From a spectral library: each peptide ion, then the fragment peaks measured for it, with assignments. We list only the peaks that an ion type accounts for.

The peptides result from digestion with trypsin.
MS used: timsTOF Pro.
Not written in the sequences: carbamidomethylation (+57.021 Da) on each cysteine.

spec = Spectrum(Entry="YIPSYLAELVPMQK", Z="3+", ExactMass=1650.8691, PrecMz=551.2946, mz_array=np.array([257.160, 275.168, 406.210, 449.239, 461.239, 503.262, 624.302, 737.392, 898.472, 1278.664]), intensity_array=np.array([149, 329, 234, 144, 243, 999, 274, 189, 162, 144]), ion=["y2-18", "y2", "y3", "y8-18^2", "b4", "y4", "b5", "b6", "y8-17", "y11"])
Estimated probability: 99%

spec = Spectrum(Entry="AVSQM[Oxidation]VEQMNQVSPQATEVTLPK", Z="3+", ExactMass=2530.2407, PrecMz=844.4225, mz_array=np.array([244.165, 458.292, 462.203, 502.207, 527.245, 533.242, 557.366, 604.313, 614.298, 626.315, 632.306, 686.404, 761.343, 787.453, 858.488, 872.380, 889.407, 986.550, 1020.459, 1083.601, 1170.635, 1244.528, 1262.542]), intensity_array=np.array([74, 52, 58, 58, 53, 169, 83, 73, 102, 71, 181, 60, 142, 102, 198, 59, 140, 167, 169, 999, 755, 75, 377]), ion=["y2", "y4", "int. VSQM[Oxidation]", "int. QMNQ", "int. PQATE", "b5", "y5", "a6", "b6-18", "int. PQATEV", "b6", "y6", "b7", "y7", "y8", "b8-17", "b8", "y9", "b9", "y10", "y11", "b11-18", "b11"])
Estimated probability: 99%

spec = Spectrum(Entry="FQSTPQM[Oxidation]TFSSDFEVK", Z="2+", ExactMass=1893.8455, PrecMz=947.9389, mz_array=np.array([259.105, 276.133, 345.156, 363.161, 446.203, 464.215, 522.290, 637.313, 724.348, 793.365, 810.367, 811.388, 836.363, 938.918, 958.447, 1059.506, 1431.644, 1532.700, 1601.718, 1619.722, 1747.765, 1894.847]), intensity_array=np.array([22, 76, 62, 48, 193, 64, 28, 20, 71, 23, 103, 79, 25, 50, 37, 35, 696, 75, 50, 129, 38, 999]), ion=["b2-17", "b2", "b3-18", "b3", "b4-18", "b4", "y4", "y5", "y6", "y7-18", "y14^2", "y7", "b7", "parent-18^2", "y8", "y9", "y12", "y13", "y14-18", "y14", "y15", "parent"])
Estimated probability: 90%

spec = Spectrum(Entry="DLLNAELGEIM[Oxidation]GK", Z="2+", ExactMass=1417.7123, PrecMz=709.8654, mz_array=np.array([299.171, 300.156, 315.128, 342.201, 351.167, 428.215, 447.191, 456.243, 464.253, 510.253, 527.280, 586.319, 593.291, 595.806, 596.312, 632.307, 639.303, 650.317, 656.323, 699.401, 745.393, 752.378, 763.401, 828.443, 892.444, 899.486, 945.464, 963.479, 1013.526, 1060.495, 1077.525]), intensity_array=np.array([53, 85, 70, 188, 165, 130, 61, 131, 283, 101, 356, 226, 120, 80, 81, 52, 137, 999, 140, 268, 87, 57, 802, 131, 618, 160, 71, 553, 195, 72, 657]), ion=["int. LNA", "int. ELG", "int. NAE", "b3", "y3", "int. LNAE", "int. GEIM[Oxidation]", "b4", "y4", "b5-17", "b5", "y6-64", "y5", "y11^2", "y11^2 iso1", "y6-18", "b6-17", "y6", "b6", "y7-64", "y7-18", "b7-17", "y7", "y8-64", "y8", "y9-64", "y9-18", "y9", "y10-64", "y10-17", "y10"])
Estimated probability: 99%

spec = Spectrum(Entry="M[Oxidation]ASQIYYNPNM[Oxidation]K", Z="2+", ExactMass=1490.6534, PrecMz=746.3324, mz_array=np.array([306.111, 416.159, 434.169, 441.244, 505.243, 519.258, 547.251, 555.289, 602.261, 619.288, 710.323, 782.349, 881.414, 945.411, 987.422, 1058.493, 1186.554, 1273.583]), intensity_array=np.array([140, 88, 228, 230, 999, 145, 241, 149, 70, 570, 65, 787, 559, 814, 124, 190, 356, 200]), ion=["b3", "b4-18", "b4", "y4-64", "y4", "a5", "b5", "y5-64", "y5-17", "y5", "b6", "y6", "y7-64", "y7", "b8", "y8", "y9", "y10"])
Estimated probability: 99%